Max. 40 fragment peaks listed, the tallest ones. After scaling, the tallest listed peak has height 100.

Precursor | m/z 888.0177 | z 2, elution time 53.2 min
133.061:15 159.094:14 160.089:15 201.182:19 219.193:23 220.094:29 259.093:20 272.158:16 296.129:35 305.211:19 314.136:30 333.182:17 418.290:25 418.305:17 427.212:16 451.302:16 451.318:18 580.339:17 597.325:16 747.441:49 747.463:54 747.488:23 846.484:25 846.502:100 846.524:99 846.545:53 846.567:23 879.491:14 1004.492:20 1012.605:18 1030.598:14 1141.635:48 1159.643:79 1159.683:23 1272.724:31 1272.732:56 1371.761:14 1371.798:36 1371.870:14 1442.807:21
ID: [iTRAQ8plex]-ITLDVPSELVALSN [0.99]
Mods: an iTRAQ 8-plex tag on the N-terminus
Molecular formula: C72[13C]7H135N18[15N]O26
Precursor error: +10.0 ppm
Intensity explained: 49%
Cleavages seen: 10 of 13
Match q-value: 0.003
Neutral mass: 1774.021 Da
Residues whose order the peaks leave open: T2-D4, P6-S7
Labelled peaks:
m/z 133.061: y1
m/z 220.094: y2
m/z 272.158: ALS internal
m/z 305.211: intact tag
m/z 314.136: PSE internal
m/z 333.182: y3
m/z 418.290: b1
m/z 597.325: PSELVA internal
m/z 747.463: b4
m/z 846.524: b5
m/z 879.491: precursor-NH3²⁺
m/z 1012.605: b7-H2O
m/z 1030.598: b7
m/z 1141.635: b8-H2O
m/z 1159.643: b8
m/z 1272.732: b9
m/z 1371.798: b10

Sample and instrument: Species of origin: Arachis hypogaea. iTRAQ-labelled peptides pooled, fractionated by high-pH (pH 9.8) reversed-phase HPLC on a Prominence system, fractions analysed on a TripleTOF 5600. Recorded for this sample: run type: fraction series; material: shell; extract: high-pH reversed-phase peptide fraction; itraq channels: mixed treatment conditions. Digest: trypsin. Mass spectrometer used: TripleTOF 5600.